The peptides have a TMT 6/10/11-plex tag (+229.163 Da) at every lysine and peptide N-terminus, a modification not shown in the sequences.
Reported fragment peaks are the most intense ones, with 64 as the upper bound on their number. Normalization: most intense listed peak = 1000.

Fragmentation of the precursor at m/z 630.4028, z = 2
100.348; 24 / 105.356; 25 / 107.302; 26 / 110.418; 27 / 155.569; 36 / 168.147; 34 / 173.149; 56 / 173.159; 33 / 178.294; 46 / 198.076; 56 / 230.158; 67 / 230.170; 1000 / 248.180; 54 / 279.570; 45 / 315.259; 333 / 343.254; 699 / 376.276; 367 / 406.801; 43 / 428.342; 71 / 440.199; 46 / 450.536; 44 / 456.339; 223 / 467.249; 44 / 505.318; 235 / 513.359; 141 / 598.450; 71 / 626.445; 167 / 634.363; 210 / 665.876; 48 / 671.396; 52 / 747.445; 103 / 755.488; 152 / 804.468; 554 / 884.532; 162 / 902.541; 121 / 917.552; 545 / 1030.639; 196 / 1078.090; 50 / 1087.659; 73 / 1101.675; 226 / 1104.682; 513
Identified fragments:
376.276: y1
505.318: y2
634.363: y3
747.445: y4
804.468: y5
917.552: y6
343.254: b1
456.339: b2
513.359: b3
626.445: b4
755.488: b5
884.532: b6
315.259: a1
428.342: a2
598.450: a4
230.170: intact tag
Peptide candidates: {"LIGLEEK": "50%", "LLGIEEK": "50%"}
Neutral mass: 1258.791 Da

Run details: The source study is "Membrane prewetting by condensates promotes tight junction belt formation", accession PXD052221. The sample under study is from Canis lupus familiaris. APEX2 biotin-phenol labelling, SP3 digestion with trypsin, TMT10plex labelling, high-pH fractionation into 6 fractions, nanoLC on Orbitrap Fusion Lumos, data-dependent acquisition. Sample details: strain: MDCK-II. Protease for the digest: trypsin. Data were collected on Orbitrap Fusion Lumos.